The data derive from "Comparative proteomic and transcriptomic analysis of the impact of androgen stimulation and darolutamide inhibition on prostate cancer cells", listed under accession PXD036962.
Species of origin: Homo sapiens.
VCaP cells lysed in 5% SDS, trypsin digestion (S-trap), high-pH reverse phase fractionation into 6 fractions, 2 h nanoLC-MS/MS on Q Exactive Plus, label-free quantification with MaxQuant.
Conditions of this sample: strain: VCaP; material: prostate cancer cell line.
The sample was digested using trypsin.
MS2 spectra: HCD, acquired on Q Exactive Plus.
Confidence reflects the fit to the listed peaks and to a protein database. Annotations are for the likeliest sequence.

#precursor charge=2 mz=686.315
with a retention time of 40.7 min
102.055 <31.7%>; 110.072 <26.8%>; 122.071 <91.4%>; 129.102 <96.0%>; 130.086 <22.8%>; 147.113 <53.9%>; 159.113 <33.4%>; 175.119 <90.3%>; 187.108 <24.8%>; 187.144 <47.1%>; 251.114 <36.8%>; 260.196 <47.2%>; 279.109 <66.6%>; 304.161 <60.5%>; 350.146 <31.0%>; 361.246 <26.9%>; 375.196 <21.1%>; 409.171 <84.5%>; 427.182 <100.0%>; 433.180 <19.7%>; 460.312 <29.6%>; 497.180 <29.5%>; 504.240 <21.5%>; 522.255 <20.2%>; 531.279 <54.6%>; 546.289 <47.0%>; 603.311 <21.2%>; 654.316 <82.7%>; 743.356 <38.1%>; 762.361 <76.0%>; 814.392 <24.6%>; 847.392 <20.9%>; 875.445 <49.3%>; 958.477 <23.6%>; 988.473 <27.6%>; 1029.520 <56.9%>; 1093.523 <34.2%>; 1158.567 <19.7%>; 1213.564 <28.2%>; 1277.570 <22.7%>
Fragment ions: y1 = 175.119 | y2 = 304.161 | y4 = 546.289 | y6 = 762.361 | y7 = 875.445 | b4 = 497.180 | y8-H2O = 988.473 | Imm-E = 102.055 | Imm-H = 110.072
Candidates:
- [+27.9949]-HEAMITDLEER (leaning, 75%)
- something unlisted (doubtful, 25%)